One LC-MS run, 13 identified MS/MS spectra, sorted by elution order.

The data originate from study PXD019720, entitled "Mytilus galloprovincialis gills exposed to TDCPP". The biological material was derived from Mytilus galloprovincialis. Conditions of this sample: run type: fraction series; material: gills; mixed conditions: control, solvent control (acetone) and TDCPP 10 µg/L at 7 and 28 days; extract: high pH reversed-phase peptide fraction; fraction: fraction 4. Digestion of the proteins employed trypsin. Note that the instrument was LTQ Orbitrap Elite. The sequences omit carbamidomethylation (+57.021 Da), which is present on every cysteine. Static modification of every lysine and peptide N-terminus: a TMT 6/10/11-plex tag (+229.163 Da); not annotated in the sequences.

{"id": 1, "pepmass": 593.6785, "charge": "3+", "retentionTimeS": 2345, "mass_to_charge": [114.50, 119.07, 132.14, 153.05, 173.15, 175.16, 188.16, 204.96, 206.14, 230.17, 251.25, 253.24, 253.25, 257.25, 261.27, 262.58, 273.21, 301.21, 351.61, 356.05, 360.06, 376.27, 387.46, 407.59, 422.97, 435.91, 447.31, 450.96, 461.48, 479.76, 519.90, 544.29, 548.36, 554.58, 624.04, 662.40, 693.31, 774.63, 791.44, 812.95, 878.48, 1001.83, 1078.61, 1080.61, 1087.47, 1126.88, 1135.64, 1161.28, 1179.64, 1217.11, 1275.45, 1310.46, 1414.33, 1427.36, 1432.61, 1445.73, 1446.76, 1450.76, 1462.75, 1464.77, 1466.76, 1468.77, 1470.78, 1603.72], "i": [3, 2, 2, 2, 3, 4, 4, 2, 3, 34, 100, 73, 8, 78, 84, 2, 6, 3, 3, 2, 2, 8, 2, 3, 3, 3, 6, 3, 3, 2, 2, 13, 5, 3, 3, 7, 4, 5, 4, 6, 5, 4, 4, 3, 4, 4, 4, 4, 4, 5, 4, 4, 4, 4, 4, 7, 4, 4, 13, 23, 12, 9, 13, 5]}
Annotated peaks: 376.27 (y1 +K), 447.31 (y2 +A), 548.36 (y3 +T), 662.40 (y4 +N), 791.44 (y5 +E), 878.48 (y6 +S), 301.21 (b1 +A), 544.29 (b3 +QD), 273.21 (a1), 230.17 (intact tag)
Proposed sequence: AQDKSENTAK
Estimated confidence: 90%
Close rivals: none found
Modified residues: only the fixed ones; Precursor error: -0.3 ppm; Intensity explained: 14%; Measured neutral mass: 1778.014 Da

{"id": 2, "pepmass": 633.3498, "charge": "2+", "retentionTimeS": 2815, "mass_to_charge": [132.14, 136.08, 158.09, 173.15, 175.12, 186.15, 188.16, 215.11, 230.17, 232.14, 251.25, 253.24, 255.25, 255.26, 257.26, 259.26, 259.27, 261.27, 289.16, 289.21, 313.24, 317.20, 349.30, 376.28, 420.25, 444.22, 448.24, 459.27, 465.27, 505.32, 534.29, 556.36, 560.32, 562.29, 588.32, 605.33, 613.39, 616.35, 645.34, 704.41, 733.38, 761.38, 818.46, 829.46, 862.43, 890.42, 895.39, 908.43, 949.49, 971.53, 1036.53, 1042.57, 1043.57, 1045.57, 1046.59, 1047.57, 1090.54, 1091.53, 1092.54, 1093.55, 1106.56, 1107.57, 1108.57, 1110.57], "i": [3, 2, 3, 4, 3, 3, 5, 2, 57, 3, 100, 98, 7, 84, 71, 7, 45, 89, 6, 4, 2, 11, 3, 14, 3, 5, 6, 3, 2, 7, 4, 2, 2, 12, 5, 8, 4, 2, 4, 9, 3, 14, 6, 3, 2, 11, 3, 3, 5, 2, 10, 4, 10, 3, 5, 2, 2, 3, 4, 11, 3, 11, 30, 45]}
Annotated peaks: 376.28 (y1 +K), 505.32 (y2 +E), 704.41 (y4 +AQ), 818.46 (y5 +N), 949.49 (y6 +M), 317.20 (b1 +S), 448.24 (b2 +M), 562.29 (b3 +N), 761.38 (b5 +AQ), 890.42 (b6 +E), 616.35 (y3-NH3), 289.21 (a1), 420.25 (a2), 534.29 (a3), 733.38 (a5), 862.43 (a6), 230.17 (intact tag)
Proposed sequence: SMNAQEK
Estimated confidence: 90%
Close rivals: none found
Modified residues: only the fixed ones; Precursor error: -0.1 ppm; Intensity explained: 19%; Measured neutral mass: 1264.685 Da

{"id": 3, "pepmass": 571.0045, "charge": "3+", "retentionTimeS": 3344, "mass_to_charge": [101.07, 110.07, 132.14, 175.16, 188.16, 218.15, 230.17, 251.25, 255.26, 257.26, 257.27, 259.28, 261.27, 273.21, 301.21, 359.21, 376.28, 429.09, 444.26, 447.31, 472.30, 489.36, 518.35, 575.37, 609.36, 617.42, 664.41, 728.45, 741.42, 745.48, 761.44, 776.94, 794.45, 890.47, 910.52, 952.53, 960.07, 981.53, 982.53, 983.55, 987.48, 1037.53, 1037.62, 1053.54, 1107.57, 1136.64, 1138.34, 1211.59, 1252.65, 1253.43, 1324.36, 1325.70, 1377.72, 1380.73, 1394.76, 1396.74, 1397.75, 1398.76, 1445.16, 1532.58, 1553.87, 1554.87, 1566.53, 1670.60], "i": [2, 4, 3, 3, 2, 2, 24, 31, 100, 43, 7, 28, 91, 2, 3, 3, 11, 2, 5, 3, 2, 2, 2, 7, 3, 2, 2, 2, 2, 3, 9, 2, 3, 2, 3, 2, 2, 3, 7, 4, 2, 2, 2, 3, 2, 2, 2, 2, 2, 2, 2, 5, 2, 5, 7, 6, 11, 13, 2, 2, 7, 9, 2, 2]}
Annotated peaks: 376.28 (y1 +K), 447.31 (y2 +A), 518.35 (y3 +A), 575.37 (y4 +G), 761.44 (y6 +GE), 890.47 (y7 +E), 1053.54 (y8 +Y), 301.21 (b1 +A), 1136.64 (b6), 273.21 (a1), 230.17 (intact tag)
Proposed sequence: AKYEGEGAAK
Estimated confidence: 90%
Close rivals: none found
Modified residues: only the fixed ones; Precursor error: -0.2 ppm; Intensity explained: 13%; Measured neutral mass: 1709.992 Da

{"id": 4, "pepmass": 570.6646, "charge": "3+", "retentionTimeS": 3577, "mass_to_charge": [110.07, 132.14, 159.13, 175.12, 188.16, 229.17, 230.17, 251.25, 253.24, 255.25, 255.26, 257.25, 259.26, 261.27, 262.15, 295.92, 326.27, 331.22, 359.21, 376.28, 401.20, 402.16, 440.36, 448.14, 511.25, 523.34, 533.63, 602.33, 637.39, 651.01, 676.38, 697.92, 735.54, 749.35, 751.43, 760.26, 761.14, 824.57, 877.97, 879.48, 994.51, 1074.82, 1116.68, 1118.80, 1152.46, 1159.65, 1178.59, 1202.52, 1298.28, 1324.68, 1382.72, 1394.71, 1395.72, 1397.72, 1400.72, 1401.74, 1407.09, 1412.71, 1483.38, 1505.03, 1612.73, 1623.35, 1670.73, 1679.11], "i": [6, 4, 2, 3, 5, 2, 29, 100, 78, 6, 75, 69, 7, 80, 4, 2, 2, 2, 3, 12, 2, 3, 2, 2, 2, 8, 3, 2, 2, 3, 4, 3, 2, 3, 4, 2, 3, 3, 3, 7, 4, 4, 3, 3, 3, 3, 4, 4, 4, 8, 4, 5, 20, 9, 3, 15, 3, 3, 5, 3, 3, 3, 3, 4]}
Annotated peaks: 376.28 (y1 +K), 523.34 (y2 +F), 637.39 (y3 +N), 751.43 (y4 +N), 879.48 (y5 +Q), 994.51 (y6 +D), 676.38 (y7²⁺ +K), 359.21 (b1 +E), 331.22 (a1), 230.17 (intact tag)
Proposed sequence: EKDQNNFK
Estimated confidence: 90%
Close rivals: none found
Modified residues: only the fixed ones; Precursor error: +0.2 ppm; Intensity explained: 11%; Measured neutral mass: 1708.972 Da

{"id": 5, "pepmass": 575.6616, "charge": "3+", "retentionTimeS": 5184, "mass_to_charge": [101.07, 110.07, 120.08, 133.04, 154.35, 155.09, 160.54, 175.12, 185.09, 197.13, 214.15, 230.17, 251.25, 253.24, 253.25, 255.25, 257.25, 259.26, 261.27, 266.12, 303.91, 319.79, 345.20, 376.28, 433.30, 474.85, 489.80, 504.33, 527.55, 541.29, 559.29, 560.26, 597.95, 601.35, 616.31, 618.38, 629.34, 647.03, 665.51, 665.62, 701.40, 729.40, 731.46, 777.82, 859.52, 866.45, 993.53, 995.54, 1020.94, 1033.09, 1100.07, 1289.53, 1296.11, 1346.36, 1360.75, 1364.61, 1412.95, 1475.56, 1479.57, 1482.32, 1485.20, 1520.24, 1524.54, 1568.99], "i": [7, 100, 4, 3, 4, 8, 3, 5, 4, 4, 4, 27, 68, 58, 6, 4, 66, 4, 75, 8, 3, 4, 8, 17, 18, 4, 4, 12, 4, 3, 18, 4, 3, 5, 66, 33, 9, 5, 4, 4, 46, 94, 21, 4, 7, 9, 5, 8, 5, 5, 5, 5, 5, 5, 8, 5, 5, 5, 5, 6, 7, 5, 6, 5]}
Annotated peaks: 376.28 (y1 +K), 433.30 (y2 +G), 504.33 (y3 +A), 618.38 (y4 +N), 731.46 (y5 +I), 859.52 (y6 +Q), 345.20 (b1 +D), 559.29 (b3 +VD), 616.31 (b4 +G), 729.40 (b5 +L), 866.45 (b6 +H), 601.35 (y4-NH3), 541.29 (b3-H2O), 701.40 (a5), 266.12 (HQ internal), 101.07 (imm(Q)), 110.07 (imm(H)), 230.17 (intact tag)
Proposed sequence: DVDGLHQINAGK
Estimated confidence: 99%
Close rivals: none found
Modified residues: only the fixed ones; Precursor error: +0.4 ppm; Intensity explained: 51%; Measured neutral mass: 1723.963 Da

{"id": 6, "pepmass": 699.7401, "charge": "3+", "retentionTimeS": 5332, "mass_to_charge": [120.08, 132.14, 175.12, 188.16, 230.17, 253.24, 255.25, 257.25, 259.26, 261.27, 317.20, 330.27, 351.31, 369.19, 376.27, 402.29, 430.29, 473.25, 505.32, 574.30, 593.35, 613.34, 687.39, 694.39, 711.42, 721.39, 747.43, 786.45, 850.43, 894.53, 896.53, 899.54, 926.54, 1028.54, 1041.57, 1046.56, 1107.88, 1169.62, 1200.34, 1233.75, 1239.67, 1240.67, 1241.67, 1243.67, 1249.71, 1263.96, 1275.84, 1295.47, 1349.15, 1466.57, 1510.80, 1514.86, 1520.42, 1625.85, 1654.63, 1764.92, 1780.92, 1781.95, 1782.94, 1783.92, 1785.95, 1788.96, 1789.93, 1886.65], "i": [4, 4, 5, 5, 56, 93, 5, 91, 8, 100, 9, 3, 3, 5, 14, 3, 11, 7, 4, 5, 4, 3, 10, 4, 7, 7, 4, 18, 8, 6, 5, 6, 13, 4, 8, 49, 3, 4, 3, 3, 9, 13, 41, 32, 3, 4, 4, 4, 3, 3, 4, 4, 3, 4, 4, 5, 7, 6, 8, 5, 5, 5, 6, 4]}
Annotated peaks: 376.27 (y1 +K), 505.32 (y2 +E), 721.39 (y4 +SE), 850.43 (y5 +E), 1046.56 (y7 +PV), 317.20 (b1 +S), 430.29 (b2 +I), 593.35 (b3 +Y), 694.39 (b4 +T), 1028.54 (y7-H2O), 402.29 (a2), 230.17 (intact tag)
Proposed sequence: SIYTKPVESEEK
Estimated confidence: 90%
Close rivals: none found
Modified residues: only the fixed ones; Precursor error: +0.5 ppm; Intensity explained: 22%; Measured neutral mass: 2096.198 Da

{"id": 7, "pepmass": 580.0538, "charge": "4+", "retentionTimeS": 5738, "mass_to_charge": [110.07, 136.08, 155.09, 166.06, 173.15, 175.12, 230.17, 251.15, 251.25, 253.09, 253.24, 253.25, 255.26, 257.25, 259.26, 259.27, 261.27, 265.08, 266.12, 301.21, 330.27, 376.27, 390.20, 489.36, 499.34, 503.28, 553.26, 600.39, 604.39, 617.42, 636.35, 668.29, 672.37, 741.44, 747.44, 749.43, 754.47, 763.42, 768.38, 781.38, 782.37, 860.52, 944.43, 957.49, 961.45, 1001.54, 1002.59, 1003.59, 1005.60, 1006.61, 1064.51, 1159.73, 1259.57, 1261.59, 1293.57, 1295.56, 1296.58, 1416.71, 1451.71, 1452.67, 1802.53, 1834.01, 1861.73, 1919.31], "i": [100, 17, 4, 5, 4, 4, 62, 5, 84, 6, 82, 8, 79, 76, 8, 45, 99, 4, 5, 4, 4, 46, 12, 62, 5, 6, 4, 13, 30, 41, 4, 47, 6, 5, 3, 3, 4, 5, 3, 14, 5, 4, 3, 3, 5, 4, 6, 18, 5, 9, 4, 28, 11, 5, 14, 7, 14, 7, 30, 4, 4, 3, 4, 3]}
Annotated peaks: 376.27 (y1 +K), 489.36 (y2 +I), 604.39 (y3 +D), 741.44 (y4 +H), 390.20 (b1 +C), 553.26 (b2 +Y), 668.29 (b3 +D), 781.38 (b4 +L), 944.43 (b5 +Y), 1416.71 (b7 +KD), 749.43 (DLYK internal), 110.07 (imm(H)), 136.08 (imm(Y)), 230.17 (intact tag)
Proposed sequence: CYDLYKDCHDIK
Estimated confidence: 99%
Close rivals: none found
Modified residues: only the fixed ones; Precursor error: +0.4 ppm; Intensity explained: 34%; Measured neutral mass: 2316.186 Da

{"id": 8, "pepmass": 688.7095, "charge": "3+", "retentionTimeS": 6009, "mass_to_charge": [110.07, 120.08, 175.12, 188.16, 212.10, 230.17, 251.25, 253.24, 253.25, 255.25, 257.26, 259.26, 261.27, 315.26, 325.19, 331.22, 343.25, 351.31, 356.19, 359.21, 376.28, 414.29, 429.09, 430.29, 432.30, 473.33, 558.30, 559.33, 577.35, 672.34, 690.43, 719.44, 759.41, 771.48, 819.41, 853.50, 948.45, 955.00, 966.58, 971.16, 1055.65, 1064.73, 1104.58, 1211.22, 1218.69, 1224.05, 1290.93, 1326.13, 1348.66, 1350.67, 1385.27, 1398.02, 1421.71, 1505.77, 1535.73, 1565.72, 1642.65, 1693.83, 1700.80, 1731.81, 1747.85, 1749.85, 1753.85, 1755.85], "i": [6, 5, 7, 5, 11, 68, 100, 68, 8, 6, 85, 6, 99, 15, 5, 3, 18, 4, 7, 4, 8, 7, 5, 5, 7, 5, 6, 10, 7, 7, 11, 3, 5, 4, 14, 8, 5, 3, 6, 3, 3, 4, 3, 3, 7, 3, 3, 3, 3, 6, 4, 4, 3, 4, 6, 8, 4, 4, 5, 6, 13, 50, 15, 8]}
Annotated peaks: 175.12 (y1 +R), 558.30 (y6), 672.34 (y7 +N), 819.41 (y8 +F), 948.45 (y9 +E), 1505.77 (y12 +AEK), 343.25 (b1 +L), 430.29 (b2 +S), 559.33 (b3 +E), 759.41 (b5 +AE), 356.19 (y3-NH3), 315.26 (a1), 120.08 (imm(F)), 230.17 (intact tag)
Proposed sequence: LSEAEKEFNAGGPTR
Estimated confidence: 90%
Close rivals: none found
Modified residues: only the fixed ones; Precursor error: +0.7 ppm; Intensity explained: 21%; Measured neutral mass: 2063.107 Da

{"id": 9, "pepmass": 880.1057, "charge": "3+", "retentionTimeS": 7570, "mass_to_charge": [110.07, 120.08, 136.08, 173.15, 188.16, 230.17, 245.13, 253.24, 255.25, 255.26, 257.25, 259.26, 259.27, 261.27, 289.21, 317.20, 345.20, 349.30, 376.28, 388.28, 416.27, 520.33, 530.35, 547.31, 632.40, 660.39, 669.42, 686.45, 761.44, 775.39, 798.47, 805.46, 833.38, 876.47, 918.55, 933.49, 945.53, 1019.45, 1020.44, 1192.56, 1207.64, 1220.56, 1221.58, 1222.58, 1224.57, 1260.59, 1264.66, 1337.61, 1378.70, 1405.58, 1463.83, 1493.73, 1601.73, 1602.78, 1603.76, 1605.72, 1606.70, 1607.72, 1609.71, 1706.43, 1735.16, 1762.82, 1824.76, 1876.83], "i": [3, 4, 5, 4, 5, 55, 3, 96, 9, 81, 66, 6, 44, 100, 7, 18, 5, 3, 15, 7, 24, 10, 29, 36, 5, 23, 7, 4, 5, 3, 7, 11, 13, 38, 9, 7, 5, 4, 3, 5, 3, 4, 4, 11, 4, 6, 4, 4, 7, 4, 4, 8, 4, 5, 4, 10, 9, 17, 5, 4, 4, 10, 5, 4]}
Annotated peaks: 376.28 (y1 +K), 530.35 (y3 +PG), 686.45 (y4 +R), 1207.64 (y8), 1264.66 (y9 +G), 1378.70 (y10 +N), 1493.73 (y11 +D), 1762.82 (y14 +GPD), 317.20 (b1 +S), 416.27 (b2 +V), 547.31 (b3 +M), 660.39 (b4 +I), 761.44 (b5 +T), 876.47 (b6 +D), 933.49 (b7 +G), 1260.59 (b10 +PDD), 669.42 (y4-NH3), 798.47 (y5-NH3), 945.53 (y6-NH3), 289.21 (a1), 388.28 (a2), 632.40 (a4), 120.08 (imm(F)), 230.17 (intact tag)
Proposed sequence: SVMITDGPDDNGNMFERPGK
Estimated confidence: 99%
Close rivals: none found
Modified residues: only the fixed ones; Precursor error: +0.8 ppm; Intensity explained: 36%; Measured neutral mass: 2637.295 Da

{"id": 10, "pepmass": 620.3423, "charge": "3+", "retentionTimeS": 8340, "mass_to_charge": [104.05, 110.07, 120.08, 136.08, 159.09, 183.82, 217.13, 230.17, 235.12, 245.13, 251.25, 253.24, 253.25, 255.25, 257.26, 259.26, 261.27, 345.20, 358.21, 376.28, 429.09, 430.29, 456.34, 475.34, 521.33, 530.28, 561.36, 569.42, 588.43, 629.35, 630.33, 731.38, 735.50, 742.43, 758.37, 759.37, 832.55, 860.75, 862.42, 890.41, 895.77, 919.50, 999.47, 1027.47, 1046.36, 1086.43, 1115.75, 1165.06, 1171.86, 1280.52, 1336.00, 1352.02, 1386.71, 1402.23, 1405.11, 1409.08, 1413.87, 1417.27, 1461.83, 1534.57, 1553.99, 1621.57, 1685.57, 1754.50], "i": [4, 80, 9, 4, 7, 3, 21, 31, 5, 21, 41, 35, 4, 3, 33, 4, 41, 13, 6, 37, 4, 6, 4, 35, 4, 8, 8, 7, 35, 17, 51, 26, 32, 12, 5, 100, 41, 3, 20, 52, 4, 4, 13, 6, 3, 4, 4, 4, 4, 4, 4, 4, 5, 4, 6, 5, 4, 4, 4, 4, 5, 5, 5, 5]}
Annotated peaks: 376.28 (y1 +K), 475.34 (y2 +V), 588.43 (y3 +I), 735.50 (y4 +F), 832.55 (y5 +P), 345.20 (b1 +D), 630.33 (b4 +IGD), 759.37 (b5 +E), 890.41 (b6 +M), 1027.47 (b7 +H), 430.29 (a2), 731.38 (a5), 862.42 (a6), 999.47 (a7), 217.13 (PF-CO internal), 235.12 (HP internal), 245.13 (PF internal), 358.21 (PFI internal), 104.05 (imm(M)), 110.07 (imm(H)), 120.08 (imm(F)), 230.17 (intact tag)
Proposed sequence: DIGDEMHPFIVK
Estimated confidence: 99%
Close rivals: none found
Modified residues: only the fixed ones; Precursor error: -0.7 ppm; Intensity explained: 66%; Measured neutral mass: 1858.005 Da

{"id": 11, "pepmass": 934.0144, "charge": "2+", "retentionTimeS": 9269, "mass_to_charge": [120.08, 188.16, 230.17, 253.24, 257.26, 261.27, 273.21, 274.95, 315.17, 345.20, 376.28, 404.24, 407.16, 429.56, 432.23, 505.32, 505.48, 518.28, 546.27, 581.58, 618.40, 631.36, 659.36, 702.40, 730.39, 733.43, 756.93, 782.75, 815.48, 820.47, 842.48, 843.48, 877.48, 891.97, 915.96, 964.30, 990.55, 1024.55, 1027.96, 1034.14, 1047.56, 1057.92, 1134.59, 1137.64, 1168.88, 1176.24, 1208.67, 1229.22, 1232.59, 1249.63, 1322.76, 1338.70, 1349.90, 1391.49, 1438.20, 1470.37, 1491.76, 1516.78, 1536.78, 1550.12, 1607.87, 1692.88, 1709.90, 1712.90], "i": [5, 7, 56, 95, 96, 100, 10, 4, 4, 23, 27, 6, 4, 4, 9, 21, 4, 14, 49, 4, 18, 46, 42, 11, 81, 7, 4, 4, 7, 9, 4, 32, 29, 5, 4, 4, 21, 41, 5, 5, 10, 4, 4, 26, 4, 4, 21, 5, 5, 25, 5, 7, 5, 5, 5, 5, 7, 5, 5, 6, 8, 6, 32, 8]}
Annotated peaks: 376.28 (y1 +K), 505.32 (y2 +E), 618.40 (y3 +I), 733.43 (y4 +D), 820.47 (y5 +S), 877.48 (y6 +G), 1024.55 (y7 +F), 1137.64 (y8 +L), 1208.67 (y9 +A), 345.20 (b1 +D), 432.23 (b2 +S), 546.27 (b3 +N), 659.36 (b4 +L), 730.39 (b5 +A), 843.48 (b6 +L), 990.55 (b7 +F), 1047.56 (b8 +G), 1134.59 (b9 +S), 1249.63 (b10 +D), 1491.76 (b12 +IE), 404.24 (a2), 518.28 (a3), 631.36 (a4), 702.40 (a5), 815.48 (a6), 315.17 (SNL internal), 407.16 (FGSD internal), 120.08 (imm(F)), 230.17 (intact tag)
Proposed sequence: DSNLALFGSDIEK
Estimated confidence: 99%
Close rivals: none found
Modified residues: only the fixed ones; Precursor error: +0.1 ppm; Intensity explained: 57%; Measured neutral mass: 1866.014 Da

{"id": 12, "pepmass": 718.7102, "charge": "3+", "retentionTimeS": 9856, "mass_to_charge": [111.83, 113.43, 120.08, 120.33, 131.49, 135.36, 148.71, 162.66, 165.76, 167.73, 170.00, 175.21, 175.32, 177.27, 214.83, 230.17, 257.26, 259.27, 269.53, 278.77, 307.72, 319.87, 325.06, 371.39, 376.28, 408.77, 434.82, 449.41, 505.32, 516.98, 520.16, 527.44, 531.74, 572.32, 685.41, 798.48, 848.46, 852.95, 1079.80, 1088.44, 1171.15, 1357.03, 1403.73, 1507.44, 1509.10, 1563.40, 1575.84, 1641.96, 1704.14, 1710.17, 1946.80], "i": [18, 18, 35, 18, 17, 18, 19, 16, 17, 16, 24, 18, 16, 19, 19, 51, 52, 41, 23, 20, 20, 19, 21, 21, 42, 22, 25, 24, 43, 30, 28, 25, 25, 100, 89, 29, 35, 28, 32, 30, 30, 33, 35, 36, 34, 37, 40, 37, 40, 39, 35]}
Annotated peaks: 376.28 (y1 +K), 505.32 (y2 +E), 848.46 (y5 +DDI), 572.32 (b3 +DVQ), 685.41 (b4 +I), 798.48 (b5 +L), 120.08 (imm(F)), 230.17 (intact tag)
Proposed sequence: DVQILNSCFDDIEK
Estimated confidence: 90%
Close rivals: none found
Modified residues: only the fixed ones; Precursor error: +0.4 ppm; Intensity explained: 27%; Measured neutral mass: 2153.109 Da

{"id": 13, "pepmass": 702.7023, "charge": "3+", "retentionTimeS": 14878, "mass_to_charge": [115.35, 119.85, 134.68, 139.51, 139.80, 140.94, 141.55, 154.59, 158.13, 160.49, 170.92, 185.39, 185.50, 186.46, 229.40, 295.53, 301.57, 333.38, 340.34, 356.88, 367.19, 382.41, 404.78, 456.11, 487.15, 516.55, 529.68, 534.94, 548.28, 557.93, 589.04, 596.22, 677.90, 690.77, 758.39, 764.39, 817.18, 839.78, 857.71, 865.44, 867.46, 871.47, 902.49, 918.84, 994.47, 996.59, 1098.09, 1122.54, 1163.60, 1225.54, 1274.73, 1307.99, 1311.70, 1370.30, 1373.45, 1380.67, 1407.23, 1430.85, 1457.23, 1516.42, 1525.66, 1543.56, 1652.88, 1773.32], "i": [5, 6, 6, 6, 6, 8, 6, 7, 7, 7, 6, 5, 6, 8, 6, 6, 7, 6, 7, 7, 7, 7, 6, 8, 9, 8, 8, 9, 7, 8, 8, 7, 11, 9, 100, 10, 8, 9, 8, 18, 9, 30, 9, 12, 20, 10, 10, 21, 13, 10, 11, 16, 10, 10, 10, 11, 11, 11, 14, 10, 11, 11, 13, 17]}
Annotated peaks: 764.39 (y6), 865.44 (y7 +T), 994.47 (y8 +E), 1122.54 (y9 +Q), 758.39 (b5), 871.47 (b6 +L)
Proposed sequence: ENIGDLIQETLEAFER
Estimated confidence: 90%
Close rivals: none found
Modified residues: only the fixed ones; Precursor error: +0.3 ppm; Intensity explained: 28%; Measured neutral mass: 2105.085 Da